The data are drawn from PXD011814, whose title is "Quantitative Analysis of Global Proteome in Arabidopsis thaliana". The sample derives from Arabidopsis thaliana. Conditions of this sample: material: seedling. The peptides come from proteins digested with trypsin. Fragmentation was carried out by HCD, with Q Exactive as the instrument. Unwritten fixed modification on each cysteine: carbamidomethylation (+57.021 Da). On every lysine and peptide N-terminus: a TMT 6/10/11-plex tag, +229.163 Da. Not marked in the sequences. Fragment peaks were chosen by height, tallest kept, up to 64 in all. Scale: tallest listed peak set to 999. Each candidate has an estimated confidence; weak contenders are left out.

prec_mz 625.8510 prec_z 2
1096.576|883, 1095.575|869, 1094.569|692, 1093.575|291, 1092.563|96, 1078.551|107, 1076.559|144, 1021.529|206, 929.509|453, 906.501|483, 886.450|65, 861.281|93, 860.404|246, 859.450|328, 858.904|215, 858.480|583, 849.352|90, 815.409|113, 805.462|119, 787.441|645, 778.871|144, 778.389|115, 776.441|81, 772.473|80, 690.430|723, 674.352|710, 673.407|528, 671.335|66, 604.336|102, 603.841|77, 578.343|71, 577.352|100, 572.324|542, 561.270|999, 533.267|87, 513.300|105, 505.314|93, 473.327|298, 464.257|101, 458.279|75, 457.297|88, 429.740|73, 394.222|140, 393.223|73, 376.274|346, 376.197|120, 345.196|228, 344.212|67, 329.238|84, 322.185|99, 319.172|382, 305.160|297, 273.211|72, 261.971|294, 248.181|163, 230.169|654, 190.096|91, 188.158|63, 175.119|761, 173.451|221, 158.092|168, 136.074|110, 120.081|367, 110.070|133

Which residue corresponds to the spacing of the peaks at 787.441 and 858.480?
With a residue mass of 71.037, alanine (A) matches the gap of 71.039.

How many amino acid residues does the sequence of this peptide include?
The peptide has 9 residues.

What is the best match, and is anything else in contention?
DTDILAAFR
Confidence in the match: high, 99%

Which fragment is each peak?
120.08 is Imm-F, 158.09 is y1-NH3, 175.12 is y1, 230.17 is cleaved tag, 305.16 is y2-NH3, 322.19 is y2, 345.20 is b1, 376.20 is y3-NH3, 393.22 is y3, 394.22 is y7-H2O^2, 464.26 is y4, 533.27 is a3, 561.27 is b3, 577.35 is y5, 673.41 is y6-NH3, 674.35 is b4, 690.43 is y6, 787.44 is b5, 805.46 is y7, 858.48 is b6, 906.50 is y8, 929.51 is b7

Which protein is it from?
Ribulose bisphosphate carboxylase large chain (rbcL, O03042), residues 33 to 41 (not unique: other genes encoding it, 1).

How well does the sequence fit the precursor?
The m/z calculates to 625.8507, so the error is +0.4 ppm.

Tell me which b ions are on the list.
b1, b3, b4, b5, b6 and b7.

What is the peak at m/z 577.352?
Peak m/z 577.352 -> y5: the last 5 residues (LAAFR), charge 1+.